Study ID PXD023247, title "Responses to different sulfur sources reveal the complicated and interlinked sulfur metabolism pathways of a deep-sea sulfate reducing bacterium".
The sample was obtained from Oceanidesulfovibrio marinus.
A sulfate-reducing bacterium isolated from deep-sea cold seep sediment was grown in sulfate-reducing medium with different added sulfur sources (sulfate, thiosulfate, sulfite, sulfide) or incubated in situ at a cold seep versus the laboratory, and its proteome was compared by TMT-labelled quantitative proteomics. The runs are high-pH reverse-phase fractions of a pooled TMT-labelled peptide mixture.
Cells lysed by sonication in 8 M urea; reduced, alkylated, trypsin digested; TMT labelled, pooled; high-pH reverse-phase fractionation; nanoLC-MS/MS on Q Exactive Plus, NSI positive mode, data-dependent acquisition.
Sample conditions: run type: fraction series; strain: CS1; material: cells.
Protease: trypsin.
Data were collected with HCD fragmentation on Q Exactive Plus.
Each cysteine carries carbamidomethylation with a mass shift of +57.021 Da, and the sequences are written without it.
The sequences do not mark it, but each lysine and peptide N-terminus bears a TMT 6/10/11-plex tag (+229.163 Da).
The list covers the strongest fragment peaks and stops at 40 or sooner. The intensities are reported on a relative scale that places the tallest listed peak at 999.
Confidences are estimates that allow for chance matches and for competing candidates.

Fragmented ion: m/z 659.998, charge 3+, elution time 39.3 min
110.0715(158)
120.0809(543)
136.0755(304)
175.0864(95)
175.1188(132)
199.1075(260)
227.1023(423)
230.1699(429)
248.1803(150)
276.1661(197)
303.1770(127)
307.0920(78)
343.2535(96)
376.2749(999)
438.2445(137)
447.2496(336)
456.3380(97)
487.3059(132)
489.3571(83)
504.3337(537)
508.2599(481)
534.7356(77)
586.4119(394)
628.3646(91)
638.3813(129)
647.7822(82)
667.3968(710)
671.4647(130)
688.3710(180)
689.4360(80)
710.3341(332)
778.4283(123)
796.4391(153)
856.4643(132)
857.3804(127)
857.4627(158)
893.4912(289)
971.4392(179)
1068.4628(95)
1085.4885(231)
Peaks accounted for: [(376.2749, "y1"), (504.3337, "y2"), (667.3968, "y3"), (796.4391, "y4"), (893.4912, "y5"), (447.2496, "y5^2"), (508.2599, "b2"), (710.3341, "b3"), (971.4392, "b5"), (1085.4885, "b6"), (487.3059, "y2-17"), (778.4283, "y4-18"), (438.2445, "y5-18^2"), (1068.4628, "b6-17"), (199.1075, "int. PE-28"), (227.1023, "int. PE"), (120.0809, "Imm-F"), (136.0755, "Imm-Y"), (230.1699, "whole tag")]
Shortlist: {"YDW[+15.9949]FNNPEYQK": "90%"}
Mods: oxidation on W3
Chemical formula: C87[13C]8H130N18[15N]2O26
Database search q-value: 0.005
Measured neutral mass: 1976.972 Da
Residues whose order the peaks leave open: Y1-D2, F4-N5